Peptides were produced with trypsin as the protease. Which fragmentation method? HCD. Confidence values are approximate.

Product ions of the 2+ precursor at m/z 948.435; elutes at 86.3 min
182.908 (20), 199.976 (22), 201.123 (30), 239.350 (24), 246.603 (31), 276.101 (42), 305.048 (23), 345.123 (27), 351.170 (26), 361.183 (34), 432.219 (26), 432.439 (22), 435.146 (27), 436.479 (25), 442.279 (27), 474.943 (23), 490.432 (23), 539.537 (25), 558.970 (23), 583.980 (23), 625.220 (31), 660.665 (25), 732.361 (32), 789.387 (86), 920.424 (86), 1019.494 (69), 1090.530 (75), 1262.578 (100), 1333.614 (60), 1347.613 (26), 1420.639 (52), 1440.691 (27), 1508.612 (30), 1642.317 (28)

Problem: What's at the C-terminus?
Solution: Arginine, symbol R.

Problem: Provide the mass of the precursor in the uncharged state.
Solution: A neutral mass of 1894.855 Da follows from (m/z − 1.00728) × 2.

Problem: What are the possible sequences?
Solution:
#1 SIM(ox)QSAGDAVMGSAAAAGER: almost certain

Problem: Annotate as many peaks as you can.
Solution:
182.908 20 unknown
199.976 22 unknown
201.123 30 b2
239.350 24 unknown
246.603 31 unknown
276.101 42 M(ox)Q internal
305.048 23 unknown
345.123 27 unknown
351.170 26 unknown
361.183 34 y3
432.219 26 y4
432.439 22 unknown
435.146 27 unknown
436.479 25 unknown
442.279 27 unknown
474.943 23 unknown
490.432 23 unknown
539.537 25 unknown
558.970 23 unknown
583.980 23 unknown
625.220 31 unknown
660.665 25 unknown
732.361 32 y8
789.387 86 y9
920.424 86 y10
1019.494 69 y11
1090.530 75 y12
1262.578 100 y14
1333.614 60 y15
1347.613 26 unknown
1420.639 52 y16
1440.691 27 unknown
1508.612 30 unknown
1642.317 28 unknown

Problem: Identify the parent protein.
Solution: Cell division protein FtsZ (ftsZ, Q8KGD8), residues 222 to 241.